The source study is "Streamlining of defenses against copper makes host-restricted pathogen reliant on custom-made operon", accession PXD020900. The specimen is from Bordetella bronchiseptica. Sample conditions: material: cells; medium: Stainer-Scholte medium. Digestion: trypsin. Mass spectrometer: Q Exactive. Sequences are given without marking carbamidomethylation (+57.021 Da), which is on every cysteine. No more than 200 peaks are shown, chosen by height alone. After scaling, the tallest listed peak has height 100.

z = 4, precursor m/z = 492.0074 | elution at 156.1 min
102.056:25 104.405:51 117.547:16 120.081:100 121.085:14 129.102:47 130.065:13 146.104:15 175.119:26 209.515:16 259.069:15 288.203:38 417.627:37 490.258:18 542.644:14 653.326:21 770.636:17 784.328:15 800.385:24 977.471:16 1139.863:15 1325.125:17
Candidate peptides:
- KGAVDFLEKPFNESDLR: strong, 90%
PTMs: none; Molecular formula: C88H137N23O28; Mass error: +0.1 ppm; Cleavages seen: 4 of 16; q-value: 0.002; Protein: Transcriptional regulatory protein FixJ (L490_2333, A0ABR4RE92); Stretches of unproven order: K1-K9, P10-E13, S14-D15
Peak identities:
y1 175.119
y2 288.203
y4 490.258
y8 977.471
b3-H2O²⁺ 120.081
E immonium 102.056